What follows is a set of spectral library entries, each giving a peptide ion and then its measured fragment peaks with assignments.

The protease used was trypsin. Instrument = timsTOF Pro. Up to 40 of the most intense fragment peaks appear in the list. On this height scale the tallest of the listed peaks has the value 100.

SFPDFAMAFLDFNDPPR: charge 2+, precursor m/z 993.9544
'213.084' '3' = PD internal;
'360.156' '3' = FPD internal;
'369.223' '32' = y3;
'431.189' '10' = PDFA internal;
'486.230' '5';
'562.226' '7';
'594.254' '9' = b5;
'605.272' '3';
'633.266' '13' = PDFAMA internal;
'634.271' '13';
'634.290' '2';
'647.283' '7' = b6-H2O;
'649.294' '3';
'665.293' '8' = b6;
'745.360' '6' = y6;
'780.329' '8';
'796.337' '5' = b7;
'839.374' '2' = a8;
'843.361' '3' = y7-NH3;
'849.355' '11' = b8-H2O;
'860.388' '13' = y7;
'867.374' '7' = b8;
'893.420' '4';
'973.467' '17' = y8;
'989.911' '2';
'996.447' '3';
'1014.439' '6' = b9;
'1066.119' '4';
'1120.535' '25' = y9;
'1191.574' '17' = y10;
'1245.897' '3';
'1322.616' '9' = y11;
'1384.578' '2';
'1393.649' '7' = y12;
'1721.786' '11';
'1735.783' '9' = y15-NH3;
'1735.798' '4';
'1752.800' '100' = y15;
'1970.878' '4';
'1986.899' '43' = precursor
P(correct): 0.99

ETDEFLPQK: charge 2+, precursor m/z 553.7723
'226.117' '13' = PQ internal;
'245.074' '5';
'246.073' '4';
'246.083' '6';
'257.160' '5' = y2-H2O;
'258.146' '7' = y2-NH3;
'322.551' '5';
'328.128' '4';
'338.185' '6';
'343.160' '5';
'346.121' '14' = b3;
'356.124' '5';
'372.221' '100' = y3;
'393.148' '6';
'414.180' '5';
'439.146' '9';
'457.158' '8' = b4-H2O;
'458.705' '5';
'473.101' '6';
'475.101' '5';
'485.312' '13' = y4;
'493.191' '6';
'505.225' '7';
'509.249' '5';
'523.230' '6';
'524.259' '4';
'540.209' '5';
'541.185' '4';
'594.650' '5';
'632.384' '8' = y5;
'635.329' '4';
'639.274' '5';
'639.293' '5';
'650.298' '5';
'685.341' '27';
'746.328' '4';
'761.420' '7' = y6;
'876.456' '5' = y7;
'930.403' '5';
'961.450' '5'
P(correct): 0.99

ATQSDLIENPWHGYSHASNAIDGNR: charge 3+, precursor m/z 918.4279
'503.210' '1' = b5;
'598.281' '1' = b6-H2O;
'616.295' '3' = b6;
'846.410' '1' = y8;
'858.422' '1' = b8;
'1004.446' '1' = y18-NH3++;
'1126.036' '2' = y20++;
'1361.621' '2' = y13;
'1498.679' '3' = y14;
'1781.808' '6' = y16;
'1895.854' '4' = y17;
'2024.894' '7' = y18;
'2137.974' '7' = y19;
'2252.067' '5';
'2366.082' '4' = y21;
'2408.096' '1' = b22;
'2453.112' '8' = y22;
'2453.175' '1';
'2564.163' '3' = y23-NH3;
'2581.174' '7' = y23;
'2682.218' '1' = y24;
'2735.249' '10';
'2753.260' '100' = precursor;
'2753.370' '1';
'2757.280' '6'
P(correct): 0.99